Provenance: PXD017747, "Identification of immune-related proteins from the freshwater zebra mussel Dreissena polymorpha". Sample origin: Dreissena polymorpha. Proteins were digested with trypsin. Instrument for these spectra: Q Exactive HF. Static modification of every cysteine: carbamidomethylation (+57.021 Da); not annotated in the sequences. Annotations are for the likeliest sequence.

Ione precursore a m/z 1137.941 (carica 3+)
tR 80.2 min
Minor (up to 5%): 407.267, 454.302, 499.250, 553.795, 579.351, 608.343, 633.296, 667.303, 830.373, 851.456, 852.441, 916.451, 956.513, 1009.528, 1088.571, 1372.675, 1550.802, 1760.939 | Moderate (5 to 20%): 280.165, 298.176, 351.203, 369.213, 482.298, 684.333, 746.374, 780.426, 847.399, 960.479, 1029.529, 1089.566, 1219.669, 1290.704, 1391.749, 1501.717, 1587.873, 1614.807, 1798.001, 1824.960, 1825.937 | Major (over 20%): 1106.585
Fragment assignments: 280.165 -> internal PVT-H2O | 298.176 -> internal PVT | 369.213 -> internal PVTA | 407.267 -> internal PLPV | 482.298 -> internal PVTAL | 499.250 -> b5 | 553.795 -> y11 2+ | 579.351 -> internal PLPVTA | 608.343 -> y5 | 780.426 -> y7 | 851.456 -> y8 | 1009.528 -> y10 | 1088.571 -> y11-H2O | 1089.566 -> y11-NH3 | 1106.585 -> y11 | 1219.669 -> y12 | 1290.704 -> y13 | 1372.675 -> b13 | 1391.749 -> y14 | 1501.717 -> b14 | 1550.802 -> b15-CH4SO | 1587.873 -> y16 | 1614.807 -> b15 | 1760.939 -> b17-CH4SO | 1798.001 -> y18
Candidate sequences:
- LNVGDSPSVKM[+15.9949]EVELPLPVTALPGTATANAYIK (prob. 0.90)
Molecular formula: C152H251N37O49S
Intensity explained: 77%
Backbone bonds with an ion: 13 of 32
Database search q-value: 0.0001
From protein: Alpha-2-macroglobulin domain-containing protein (DPMN_187017, A0A9D4DPQ8)
Location: 567-599
Neutral mass: 3410.801 Da